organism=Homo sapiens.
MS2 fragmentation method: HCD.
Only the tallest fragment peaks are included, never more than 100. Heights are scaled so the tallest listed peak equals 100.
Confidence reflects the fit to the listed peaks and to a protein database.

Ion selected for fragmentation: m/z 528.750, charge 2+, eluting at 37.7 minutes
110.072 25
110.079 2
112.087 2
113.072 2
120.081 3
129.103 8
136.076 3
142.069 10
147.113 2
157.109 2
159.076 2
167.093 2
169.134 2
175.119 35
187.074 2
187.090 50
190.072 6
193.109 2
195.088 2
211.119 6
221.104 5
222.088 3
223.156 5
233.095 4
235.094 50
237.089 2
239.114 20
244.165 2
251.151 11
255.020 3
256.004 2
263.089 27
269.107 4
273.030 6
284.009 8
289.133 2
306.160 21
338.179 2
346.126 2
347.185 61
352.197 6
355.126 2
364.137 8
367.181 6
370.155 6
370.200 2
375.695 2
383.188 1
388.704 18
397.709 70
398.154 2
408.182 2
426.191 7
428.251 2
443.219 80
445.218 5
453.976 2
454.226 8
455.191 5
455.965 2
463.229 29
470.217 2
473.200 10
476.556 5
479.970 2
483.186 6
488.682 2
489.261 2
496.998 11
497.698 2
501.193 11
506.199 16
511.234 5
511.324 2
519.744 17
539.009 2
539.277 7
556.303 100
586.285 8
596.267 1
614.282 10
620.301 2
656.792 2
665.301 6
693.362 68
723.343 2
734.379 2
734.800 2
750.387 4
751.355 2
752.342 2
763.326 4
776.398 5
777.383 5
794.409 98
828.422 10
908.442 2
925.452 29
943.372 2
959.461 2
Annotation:
mz,ion
556.30,y(4)
794.41,y(6)
443.22,y(3)
397.71,y(6)²⁺
693.36,y(5)
347.19,y(5)²⁺
235.09,a(2)
175.12,y(1)
925.45,y(7)
463.23,y(7)²⁺
263.09,b(2)
110.07,imm. H
306.16,y(2)
239.11,TH internal
388.70,y(6)-H2O²⁺
519.74,prec-H2O²⁺
251.15,HL internal
501.19,b(4)
473.20,a(4)
614.28,b(5)
454.23,y(7)-H2O²⁺
586.29,a(5)
364.14,b(3)
539.28,y(4)-NH3
426.19,y(3)-NH3
483.19,b(4)-H2O
211.12,TH-CO internal
352.20,THL internal
370.16,MTH internal
777.38,y(6)-NH3
221.10,TH-H2O internal
223.16,HL-CO internal
776.40,y(6)-H2O
233.10,MT internal
269.11,HM internal
489.26,THLH internal
112.09,imm. R-NH3
346.13,b(3)-H2O
157.11,y(1)-H2O
289.13,y(2)-NH3
596.27,b(5)-H2O
Ranked matches:
- MMTHLHMR (confidence 0.99)
Modifications: none
Share of listed intensity explained: 78%
Cleavages seen: 7 of 7
Source protein: Forkhead box protein P2 (FOXP2, O15409)
Species: Homo sapiens
Neutral mass: 1055.485 Da